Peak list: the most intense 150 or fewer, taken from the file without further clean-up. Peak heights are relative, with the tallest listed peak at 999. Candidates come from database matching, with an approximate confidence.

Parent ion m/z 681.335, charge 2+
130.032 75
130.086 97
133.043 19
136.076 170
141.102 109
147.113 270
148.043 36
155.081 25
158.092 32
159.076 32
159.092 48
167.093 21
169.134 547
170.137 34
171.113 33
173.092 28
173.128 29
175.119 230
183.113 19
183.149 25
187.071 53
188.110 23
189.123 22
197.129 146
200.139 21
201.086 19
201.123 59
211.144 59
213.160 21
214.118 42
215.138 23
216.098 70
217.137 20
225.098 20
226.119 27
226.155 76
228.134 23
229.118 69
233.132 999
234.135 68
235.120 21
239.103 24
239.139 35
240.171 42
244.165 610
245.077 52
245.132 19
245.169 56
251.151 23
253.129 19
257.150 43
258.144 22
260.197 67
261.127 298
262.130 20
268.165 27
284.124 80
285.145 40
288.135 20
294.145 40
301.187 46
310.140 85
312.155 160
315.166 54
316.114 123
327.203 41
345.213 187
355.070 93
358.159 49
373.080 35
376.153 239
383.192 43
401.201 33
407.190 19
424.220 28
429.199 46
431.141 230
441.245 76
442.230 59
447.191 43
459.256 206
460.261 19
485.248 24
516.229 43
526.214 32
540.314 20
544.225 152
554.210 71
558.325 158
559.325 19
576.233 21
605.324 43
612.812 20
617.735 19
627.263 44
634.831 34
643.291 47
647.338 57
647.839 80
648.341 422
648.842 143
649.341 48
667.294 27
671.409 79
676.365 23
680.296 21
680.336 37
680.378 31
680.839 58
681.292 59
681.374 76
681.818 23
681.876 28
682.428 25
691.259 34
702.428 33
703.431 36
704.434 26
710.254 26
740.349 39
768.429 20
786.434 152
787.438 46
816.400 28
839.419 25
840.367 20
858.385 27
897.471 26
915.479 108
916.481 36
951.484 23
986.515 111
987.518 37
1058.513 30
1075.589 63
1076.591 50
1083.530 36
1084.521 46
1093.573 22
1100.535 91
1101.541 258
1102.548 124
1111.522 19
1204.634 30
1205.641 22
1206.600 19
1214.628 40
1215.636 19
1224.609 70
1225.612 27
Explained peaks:
- y1-NH3, 130.086
- y1, 147.113
- int(DA-CO), 159.076
- int(AE-CO), 173.092
- int(DA), 187.071
- b2-CH4SO, 197.129
- int(AE), 201.086
- int(LD-CO), 201.123
- int(IV), 213.160
- int(VN), 214.118
- int(NT), 216.098
- y2-H2O, 226.155
- int(LD), 229.118
- a2, 233.132
- a2 isotope, 234.135
- y2, 244.165
- int(ED), 245.077
- y2 isotope, 245.169
- b2, 261.127
- b2 isotope, 262.130
- b3-CH4SO, 312.155
- int(VNT), 315.166
- int(DAE), 316.114
- y3-H2O, 327.203
- y3, 345.213
- int(EDI), 358.159
- b3, 376.153
- b4-CH4SO, 383.192
- int(LDAE), 429.199
- int(DAED), 431.141
- y4-H2O, 441.245
- y4-NH3, 442.230
- b4, 447.191
- y4, 459.256
- y4 isotope, 460.261
- y9-NH3(2+), 485.248
- y5-H2O, 540.314
- y5, 558.325
- y5 isotope, 559.325
- b5, 576.233
- b6-CH4SO, 627.263
- y6, 671.409
- b6, 691.259
- b7-CH4SO, 740.349
- y7-H2O, 768.429
- y7, 786.434
- y7 isotope, 787.438
- b8-CH4SO, 839.419
- y8-H2O, 897.471
- y8, 915.479
- y8 isotope, 916.481
- y9, 986.515
- y9 isotope, 987.518
- y10-H2O, 1083.530
- y10-NH3, 1084.521
- y10, 1101.541
- y10 isotope, 1102.548
- y11, 1214.628
- y11 isotope, 1215.636
Possible sequences:
  M[Oxidation]LDAEDIVNTPK [very strong, 99%]
PTMs: oxidation on M1; Formula: C57H96N14O22S; Observed mass: 1360.655 Da; Stretches of unproven order: none

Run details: This one is from Homo sapiens. The sample: clinical group: histologically normal; time: fetal; material: heart; extract: SDS-PAGE gel protein fractionation; method: gel fractionation, LTQ Orbitrap Velos; fraction: 09. Cleaved with trypsin. The experiment used HCD for fragmentation.